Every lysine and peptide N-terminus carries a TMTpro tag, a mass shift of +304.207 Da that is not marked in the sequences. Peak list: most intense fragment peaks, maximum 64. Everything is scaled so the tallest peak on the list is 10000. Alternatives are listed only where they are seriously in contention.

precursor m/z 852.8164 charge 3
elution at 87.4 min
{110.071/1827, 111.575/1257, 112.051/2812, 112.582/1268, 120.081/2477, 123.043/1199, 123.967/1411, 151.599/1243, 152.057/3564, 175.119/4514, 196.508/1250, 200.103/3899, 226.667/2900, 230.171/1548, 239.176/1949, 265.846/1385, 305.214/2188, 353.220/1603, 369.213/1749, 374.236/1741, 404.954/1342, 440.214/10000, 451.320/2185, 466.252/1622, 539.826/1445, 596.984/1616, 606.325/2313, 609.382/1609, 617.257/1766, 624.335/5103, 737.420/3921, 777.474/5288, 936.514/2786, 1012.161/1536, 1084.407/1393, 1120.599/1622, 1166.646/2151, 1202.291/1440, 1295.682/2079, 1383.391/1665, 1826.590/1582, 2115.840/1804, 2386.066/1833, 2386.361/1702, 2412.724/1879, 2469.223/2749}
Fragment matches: y1 +R at 175.119; y5 at 609.382; y7 +PA at 777.474; y10 +QNF at 1166.646; y11 +E at 1295.682; b1 +C[Dioxidation] at 440.214; b3 +IA at 624.335; b4 +L at 737.420; b6 +AQ at 936.514; b3-H2O at 606.325; int. AQ at 200.103; int. PAIA at 353.220; immonium H at 110.071; immonium F at 120.081; intact tag at 305.214
Proposed sequence: C[Dioxidation]IALAQLLVEQNFPAIAIHR
Est. probability: 0.40
Close rivals: none close
Observed mass: 2555.427 Da

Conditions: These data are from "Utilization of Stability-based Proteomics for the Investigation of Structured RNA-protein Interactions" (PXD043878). Sample organism: Homo sapiens. The sample: strain: LNCaP; material: nuclear lysate. The proteins had been digested by trypsin. MS/MS on Orbitrap Exploris 480, fragmentation by HCD.